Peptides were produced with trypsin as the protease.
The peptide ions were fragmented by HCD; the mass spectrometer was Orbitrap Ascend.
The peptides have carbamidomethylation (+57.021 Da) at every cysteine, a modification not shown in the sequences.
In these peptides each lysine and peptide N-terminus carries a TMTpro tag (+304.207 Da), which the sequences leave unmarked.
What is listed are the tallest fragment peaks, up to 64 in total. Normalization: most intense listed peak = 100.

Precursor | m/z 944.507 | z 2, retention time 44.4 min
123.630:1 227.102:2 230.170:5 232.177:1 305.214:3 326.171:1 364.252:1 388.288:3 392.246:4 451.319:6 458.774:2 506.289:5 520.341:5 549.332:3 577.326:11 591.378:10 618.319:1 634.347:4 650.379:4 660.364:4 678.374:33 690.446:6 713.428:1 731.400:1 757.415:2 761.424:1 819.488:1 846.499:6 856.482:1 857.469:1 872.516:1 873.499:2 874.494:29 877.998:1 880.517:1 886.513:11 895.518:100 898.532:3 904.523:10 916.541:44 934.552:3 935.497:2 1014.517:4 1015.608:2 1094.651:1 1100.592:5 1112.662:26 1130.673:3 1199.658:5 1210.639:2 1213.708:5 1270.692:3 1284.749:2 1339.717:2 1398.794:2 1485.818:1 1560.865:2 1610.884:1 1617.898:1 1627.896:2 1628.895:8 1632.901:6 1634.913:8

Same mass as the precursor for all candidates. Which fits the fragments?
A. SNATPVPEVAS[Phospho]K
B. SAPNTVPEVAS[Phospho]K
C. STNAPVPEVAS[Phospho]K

A, namely SNATPVPEVAS[Phospho]K. A count of matched b and y ions gives 12 for A, 8 for B and 10 for C.

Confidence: near certain
Identified fragments:
PE internal: 227.102
tag ion: 305.214
VPE internal: 326.171
a1: 364.252
b1: 392.246
y1: 451.319
y6-H3PO4++: 458.774
b2: 506.289
y2-H3PO4: 520.341
a3: 549.332
b3: 577.326
y3-H3PO4: 591.378
y2: 618.319
a4: 650.379
b4-H2O: 660.364
b4: 678.374
y4-H3PO4: 690.446
b5-H2O: 757.415
y5-H3PO4: 819.488
a6: 846.499
b6-H2O: 856.482
b6-NH3: 857.469
b6: 874.494
parent-H3PO4++: 895.518
y6-H3PO4: 916.541
parent-H2O++: 935.497
y6: 1014.517
y7-H3PO4: 1015.608
b8: 1100.592
y8-H3PO4: 1112.662
b9: 1199.658
y8: 1210.639
y9-H3PO4: 1213.708
b10: 1270.692
y10-H3PO4: 1284.749
b11-H3PO4: 1339.717
y11-H3PO4: 1398.794